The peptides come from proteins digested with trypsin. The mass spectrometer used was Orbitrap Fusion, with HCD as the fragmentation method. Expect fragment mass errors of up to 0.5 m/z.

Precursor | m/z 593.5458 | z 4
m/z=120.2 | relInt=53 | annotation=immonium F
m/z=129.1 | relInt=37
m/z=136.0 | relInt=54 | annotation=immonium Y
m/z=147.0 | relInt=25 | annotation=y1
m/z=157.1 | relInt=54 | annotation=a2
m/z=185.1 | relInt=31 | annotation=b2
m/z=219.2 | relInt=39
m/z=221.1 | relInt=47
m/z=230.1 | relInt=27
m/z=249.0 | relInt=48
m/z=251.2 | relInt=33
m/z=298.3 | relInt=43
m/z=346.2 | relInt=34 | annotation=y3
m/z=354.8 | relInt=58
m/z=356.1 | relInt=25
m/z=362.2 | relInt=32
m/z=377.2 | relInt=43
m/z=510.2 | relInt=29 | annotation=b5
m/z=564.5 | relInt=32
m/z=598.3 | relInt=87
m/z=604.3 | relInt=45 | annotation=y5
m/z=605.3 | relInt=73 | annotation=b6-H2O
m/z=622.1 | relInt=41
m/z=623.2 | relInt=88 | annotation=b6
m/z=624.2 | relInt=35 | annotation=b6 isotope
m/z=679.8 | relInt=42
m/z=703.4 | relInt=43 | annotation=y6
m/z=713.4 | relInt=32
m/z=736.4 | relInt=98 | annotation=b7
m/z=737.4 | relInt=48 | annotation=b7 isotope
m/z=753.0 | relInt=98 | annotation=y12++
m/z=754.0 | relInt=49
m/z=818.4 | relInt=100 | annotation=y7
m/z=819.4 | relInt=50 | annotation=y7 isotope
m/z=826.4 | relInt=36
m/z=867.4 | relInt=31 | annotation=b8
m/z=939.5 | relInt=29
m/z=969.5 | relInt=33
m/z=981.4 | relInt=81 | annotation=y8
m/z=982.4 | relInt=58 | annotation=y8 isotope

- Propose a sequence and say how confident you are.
  ALSHTLLMFDNFYDVEEKAK
Conf.: 99%

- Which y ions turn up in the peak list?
  y1, y3, y5, y6, y7, y8 and y12.

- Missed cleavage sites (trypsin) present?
  1 missed, following K18.

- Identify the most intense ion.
  m/z 818.4 is labelled y7, which refers to the last 7 residues (DVEEKAK), charge 1+.